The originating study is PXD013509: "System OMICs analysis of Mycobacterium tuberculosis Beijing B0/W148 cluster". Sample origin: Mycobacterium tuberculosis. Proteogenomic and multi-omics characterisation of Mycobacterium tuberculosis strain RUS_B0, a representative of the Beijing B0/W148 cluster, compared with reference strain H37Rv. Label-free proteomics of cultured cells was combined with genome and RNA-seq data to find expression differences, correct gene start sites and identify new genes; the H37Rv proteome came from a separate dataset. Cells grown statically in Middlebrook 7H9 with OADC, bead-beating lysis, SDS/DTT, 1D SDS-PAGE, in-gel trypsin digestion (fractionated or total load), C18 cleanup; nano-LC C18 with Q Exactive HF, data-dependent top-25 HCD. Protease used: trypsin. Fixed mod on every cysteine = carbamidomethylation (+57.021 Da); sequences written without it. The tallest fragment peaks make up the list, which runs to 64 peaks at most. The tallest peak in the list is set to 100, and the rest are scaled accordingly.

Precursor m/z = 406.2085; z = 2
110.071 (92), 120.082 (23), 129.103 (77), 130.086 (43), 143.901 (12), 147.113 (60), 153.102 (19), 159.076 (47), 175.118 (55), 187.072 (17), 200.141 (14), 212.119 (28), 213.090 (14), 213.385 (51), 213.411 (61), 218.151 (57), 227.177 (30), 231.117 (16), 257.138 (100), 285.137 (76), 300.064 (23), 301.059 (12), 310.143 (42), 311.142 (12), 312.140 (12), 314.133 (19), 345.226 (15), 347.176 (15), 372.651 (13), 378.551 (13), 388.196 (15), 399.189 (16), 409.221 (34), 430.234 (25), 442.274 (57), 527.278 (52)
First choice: HFPPDAK
Confidence: good
Calculated monoisotopic mass: 810.4024 Da
Bonds covered: 4 of 6
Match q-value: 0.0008
Peak identities: 147.113 -> y1, 218.151 -> y2, 430.234 -> y4, 527.278 -> y5, 285.137 -> b2, 129.103 -> y1-H2O, 130.086 -> y1-NH3, 200.141 -> y2-H2O, 231.117 -> b4-H2O++, 257.138 -> a2, 159.076 -> int DA-CO, 187.072 -> int DA, 213.090 -> int PD, 310.143 -> int PPD, 110.071 -> imm. H, 120.082 -> imm. F